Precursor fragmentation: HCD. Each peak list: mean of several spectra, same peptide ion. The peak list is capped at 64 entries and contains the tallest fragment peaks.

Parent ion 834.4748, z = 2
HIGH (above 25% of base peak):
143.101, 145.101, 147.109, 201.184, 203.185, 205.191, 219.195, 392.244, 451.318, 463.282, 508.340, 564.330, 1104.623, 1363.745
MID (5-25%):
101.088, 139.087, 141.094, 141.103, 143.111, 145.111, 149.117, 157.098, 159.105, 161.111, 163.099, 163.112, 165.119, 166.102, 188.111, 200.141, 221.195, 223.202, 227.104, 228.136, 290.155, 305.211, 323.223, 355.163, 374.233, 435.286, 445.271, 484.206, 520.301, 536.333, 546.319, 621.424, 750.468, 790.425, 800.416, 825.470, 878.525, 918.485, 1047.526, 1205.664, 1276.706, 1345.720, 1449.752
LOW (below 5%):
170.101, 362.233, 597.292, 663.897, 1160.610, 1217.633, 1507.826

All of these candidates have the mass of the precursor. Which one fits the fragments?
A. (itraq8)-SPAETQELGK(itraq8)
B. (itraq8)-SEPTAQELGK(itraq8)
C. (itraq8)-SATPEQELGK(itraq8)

Option C: (itraq8)-SATPEQELGK(itraq8).

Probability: 0.99
Peaks accounted for: 305.211 intact tag | 355.163 internal PEQ | 392.244 b1 | 435.286 a2 | 445.271 b2-H2O | 451.318 y1 | 463.282 b2 | 484.206 internal PEQE | 508.340 y2 | 536.333 a3 | 546.319 b3-H2O | 564.330 b3 | 597.292 internal PEQEL | 621.424 y3 | 750.468 y4 | 790.425 b5 | 825.470 precursor-H2O(2+) | 878.525 y5 | 918.485 b6 | 1047.526 b7 | 1104.623 y7 | 1160.610 b8 | 1205.664 y8 | 1217.633 b9 | 1276.706 y9